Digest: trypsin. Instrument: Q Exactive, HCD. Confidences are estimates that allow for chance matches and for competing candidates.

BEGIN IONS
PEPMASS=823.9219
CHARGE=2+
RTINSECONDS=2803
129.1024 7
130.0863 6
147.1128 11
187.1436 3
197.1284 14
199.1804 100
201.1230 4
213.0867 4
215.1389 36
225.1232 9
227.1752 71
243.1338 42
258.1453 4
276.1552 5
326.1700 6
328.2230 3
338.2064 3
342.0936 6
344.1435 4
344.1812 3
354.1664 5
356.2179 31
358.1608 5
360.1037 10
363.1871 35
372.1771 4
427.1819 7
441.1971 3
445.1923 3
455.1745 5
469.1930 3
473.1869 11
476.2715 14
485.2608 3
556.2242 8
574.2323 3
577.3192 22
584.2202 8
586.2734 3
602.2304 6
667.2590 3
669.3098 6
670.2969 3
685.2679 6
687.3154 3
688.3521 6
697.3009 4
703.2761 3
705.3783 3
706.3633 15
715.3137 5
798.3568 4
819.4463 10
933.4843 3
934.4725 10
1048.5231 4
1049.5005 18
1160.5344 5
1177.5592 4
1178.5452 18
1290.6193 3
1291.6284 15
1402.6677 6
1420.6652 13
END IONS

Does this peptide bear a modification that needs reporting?
Yep: deamidation on Q9.

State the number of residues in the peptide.
It has 14 residues.

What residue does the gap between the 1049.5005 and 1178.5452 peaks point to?
A gap of 129.0447 fits glutamate (E), residue mass 129.0426.

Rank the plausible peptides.
ILELEDDIQ(+0.98)TISEK (confidence 99%)

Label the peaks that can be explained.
[(199.18, "a2"), (227.18, "b2"), (243.13, "LE internal"), (215.14, "TI internal"), (363.19, "y3"), (356.22, "b3"), (577.32, "y5"), (1049.50, "y9"), (1178.55, "y10"), (706.36, "y6"), (1291.63, "y11"), (197.13, "TI-18 internal"), (476.27, "y4"), (1420.67, "y12"), (473.19, "LEDD internal"), (147.11, "y1"), (934.47, "y8"), (819.45, "y7"), (360.10, "EDD internal"), (225.12, "LE-18 internal"), (129.10, "y1-18"), (130.09, "y1-17"), (326.17, "IQ(+0.98)T-18 internal"), (342.09, "EDD-18 internal"), (1402.67, "y12-18"), (688.35, "y6-18"), (276.16, "y2"), (354.17, "ELE-18 internal"), (1160.53, "y10-18"), (358.16, "LED internal"), (258.15, "y2-18"), (201.12, "IS internal"), (372.18, "ELE internal"), (344.14, "DDI internal"), (328.22, "a3"), (485.26, "LELE internal"), (344.18, "IQ(+0.98)T internal"), (338.21, "b3-18"), (187.14, "TI-28 internal")]